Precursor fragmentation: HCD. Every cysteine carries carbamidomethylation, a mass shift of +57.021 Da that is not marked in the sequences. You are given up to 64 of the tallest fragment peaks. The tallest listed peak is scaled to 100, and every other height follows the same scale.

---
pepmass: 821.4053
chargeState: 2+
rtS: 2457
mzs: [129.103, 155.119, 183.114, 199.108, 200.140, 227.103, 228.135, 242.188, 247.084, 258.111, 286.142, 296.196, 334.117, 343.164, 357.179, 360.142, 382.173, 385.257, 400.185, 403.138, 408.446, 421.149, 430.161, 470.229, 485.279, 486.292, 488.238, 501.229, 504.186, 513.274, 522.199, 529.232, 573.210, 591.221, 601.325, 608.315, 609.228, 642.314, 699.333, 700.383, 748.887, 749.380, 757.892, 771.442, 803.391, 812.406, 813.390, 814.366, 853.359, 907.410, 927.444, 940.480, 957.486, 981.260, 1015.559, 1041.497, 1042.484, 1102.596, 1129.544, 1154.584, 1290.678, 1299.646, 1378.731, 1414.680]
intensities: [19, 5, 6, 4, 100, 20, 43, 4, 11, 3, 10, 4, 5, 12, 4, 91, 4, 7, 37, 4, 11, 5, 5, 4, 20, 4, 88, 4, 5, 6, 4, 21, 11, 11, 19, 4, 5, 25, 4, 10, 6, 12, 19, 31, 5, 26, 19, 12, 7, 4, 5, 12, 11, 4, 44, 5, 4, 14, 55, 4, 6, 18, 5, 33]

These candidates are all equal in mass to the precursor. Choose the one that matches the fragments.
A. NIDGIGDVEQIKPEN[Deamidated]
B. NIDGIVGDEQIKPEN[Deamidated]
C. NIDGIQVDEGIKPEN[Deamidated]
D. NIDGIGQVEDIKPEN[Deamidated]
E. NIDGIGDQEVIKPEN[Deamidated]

E, NIDGIGDQEVIKPEN[Deamidated]. Ion matches (b and y): 13 for A, 12 for B, 12 for C, 12 for D and 15 for E.

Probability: 0.99
Ions assigned:
199.11,int PE-CO
200.14,a2
227.10,int PE
228.14,b2
242.19,int IK
258.11,int QE
286.14,int IDG
343.16,b3
357.18,int QEV
360.14,y3
382.17,b4-H2O
400.19,b4
430.16,int GDQE
470.23,y4-H2O
488.24,y4
513.27,b5
601.33,y5
699.33,y13-NH3++
700.38,y6
812.41,precursor-H2O++
813.39,b8
940.48,y8-NH3
957.49,y8
1041.50,b10
1129.54,y10
1154.58,b11
1299.65,y12
1414.68,y13